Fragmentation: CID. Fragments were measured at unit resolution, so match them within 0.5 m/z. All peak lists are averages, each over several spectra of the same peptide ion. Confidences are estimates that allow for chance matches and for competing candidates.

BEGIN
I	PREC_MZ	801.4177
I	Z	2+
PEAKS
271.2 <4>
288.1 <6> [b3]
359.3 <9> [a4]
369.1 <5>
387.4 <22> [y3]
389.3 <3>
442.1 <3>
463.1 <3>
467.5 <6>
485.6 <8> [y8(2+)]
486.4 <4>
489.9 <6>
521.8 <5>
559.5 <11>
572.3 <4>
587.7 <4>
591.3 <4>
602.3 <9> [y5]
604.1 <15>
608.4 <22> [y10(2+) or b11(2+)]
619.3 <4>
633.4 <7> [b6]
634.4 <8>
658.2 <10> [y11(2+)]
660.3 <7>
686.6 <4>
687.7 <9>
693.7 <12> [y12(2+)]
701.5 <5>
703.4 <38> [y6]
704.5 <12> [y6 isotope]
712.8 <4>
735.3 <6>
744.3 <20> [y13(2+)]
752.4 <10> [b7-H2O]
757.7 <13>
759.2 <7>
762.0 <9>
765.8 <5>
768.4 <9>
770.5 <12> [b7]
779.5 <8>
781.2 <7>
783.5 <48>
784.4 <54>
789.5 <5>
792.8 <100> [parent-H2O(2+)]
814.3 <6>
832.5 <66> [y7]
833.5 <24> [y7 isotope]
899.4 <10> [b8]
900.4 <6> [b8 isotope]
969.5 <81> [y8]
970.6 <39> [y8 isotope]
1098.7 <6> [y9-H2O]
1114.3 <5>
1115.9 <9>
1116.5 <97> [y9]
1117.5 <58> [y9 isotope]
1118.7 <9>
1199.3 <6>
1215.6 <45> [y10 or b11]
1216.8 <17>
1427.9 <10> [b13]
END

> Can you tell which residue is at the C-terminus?
Arginine, R.

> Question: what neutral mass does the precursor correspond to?
First m/z − 1.00728, then × 2: 1600.821 Da.

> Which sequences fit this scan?
DTAVVFHETNTLVR
Confidence in the match: very high

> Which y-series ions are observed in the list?
y3, y5, y6, y7, y8, y9, y11, y12 and y13.

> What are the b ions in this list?
b3, b6, b7, b8 and b13.

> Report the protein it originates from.
Probable very-long-chain (3R)-3-hydroxyacyl-CoA dehydratase (SPBC19C2.15c, O14346), residues 37 to 50.

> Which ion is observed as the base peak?
At m/z 792.8: parent-H2O(2+), corresponding to the whole peptide after loss of water.